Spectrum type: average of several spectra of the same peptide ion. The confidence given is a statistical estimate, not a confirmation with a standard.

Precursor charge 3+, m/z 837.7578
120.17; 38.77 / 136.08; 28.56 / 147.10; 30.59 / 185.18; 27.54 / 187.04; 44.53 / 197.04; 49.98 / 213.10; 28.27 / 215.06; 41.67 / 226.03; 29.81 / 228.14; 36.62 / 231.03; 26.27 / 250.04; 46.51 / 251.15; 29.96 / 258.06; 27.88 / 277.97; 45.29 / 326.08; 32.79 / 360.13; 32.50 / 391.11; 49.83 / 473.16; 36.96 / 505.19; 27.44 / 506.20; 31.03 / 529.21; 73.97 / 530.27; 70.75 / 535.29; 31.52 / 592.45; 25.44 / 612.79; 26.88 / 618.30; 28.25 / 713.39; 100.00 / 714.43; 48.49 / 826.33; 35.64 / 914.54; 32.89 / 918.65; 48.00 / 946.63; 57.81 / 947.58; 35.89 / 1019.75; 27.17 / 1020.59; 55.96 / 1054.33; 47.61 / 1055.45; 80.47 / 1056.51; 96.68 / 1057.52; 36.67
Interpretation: LTEEFGPEWAM(+15.99)QHIIPQVLEK
P(correct): 85%
Elemental formula: C115H175N27O34S | Intensity explained: 34% | Bond coverage: 6 of 20
Identified fragments: Imm-F 120.17 | y1+ 147.10 | a2+ 187.04 | b2-H2O+ 197.04 | b2+ 215.06 | y2-H2O+ 258.06 | b3-H2O+ 326.08 | b4+ 473.16 | y6+ 713.39 | y6+ isotope 714.43 | y7+ 826.33 | y16++ 946.63 | y17++ 1019.75

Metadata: The sample under study is from Zea mays. Fragmentation = HCD. Expect fragment mass errors of up to 0.5 m/z.